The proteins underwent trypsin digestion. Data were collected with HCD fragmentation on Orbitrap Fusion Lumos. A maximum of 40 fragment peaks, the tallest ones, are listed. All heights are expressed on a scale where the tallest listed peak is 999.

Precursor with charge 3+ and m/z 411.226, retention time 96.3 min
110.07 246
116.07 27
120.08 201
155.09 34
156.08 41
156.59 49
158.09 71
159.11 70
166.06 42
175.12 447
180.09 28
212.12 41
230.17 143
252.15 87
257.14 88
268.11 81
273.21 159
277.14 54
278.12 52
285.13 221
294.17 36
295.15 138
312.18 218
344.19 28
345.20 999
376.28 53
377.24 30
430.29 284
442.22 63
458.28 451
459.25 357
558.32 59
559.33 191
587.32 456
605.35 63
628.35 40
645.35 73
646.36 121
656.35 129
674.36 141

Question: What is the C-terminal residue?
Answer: Arginine, symbol R.

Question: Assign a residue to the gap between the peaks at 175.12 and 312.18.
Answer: gap=137.06; residue=histidine (H); residue mass=137.06

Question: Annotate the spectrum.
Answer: [(110.07, "imm. H"), (120.08, "imm. F"), (156.59, "y_2++"), (158.09, "y_1-NH3+"), (175.12, "y_1+"), (230.17, "intact tag"), (257.14, "int(FH-CO)"), (285.13, "int(FH)"), (294.17, "y_2-H2O+"), (295.15, "y_2-NH3+"), (312.18, "y_2+"), (345.20, "b_1+"), (430.29, "a_2+"), (442.22, "y_3-NH3+"), (458.28, "b_2+"), (459.25, "y_3+"), (558.32, "y_4+"), (559.33, "a_3+"), (587.32, "b_3+"), (645.35, "y_5+"), (646.36, "a_4+"), (656.35, "b_4-H2O+"), (674.36, "b_4+")]

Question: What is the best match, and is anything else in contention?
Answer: (tmt)-DLESVFHR (confidence 99%)

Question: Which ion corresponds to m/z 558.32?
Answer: m/z 558.32 is assigned as y_4+, that is, the last 4 residues (VFHR), charge 1+.

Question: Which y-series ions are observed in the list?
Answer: y1, y2, y3, y4 and y5.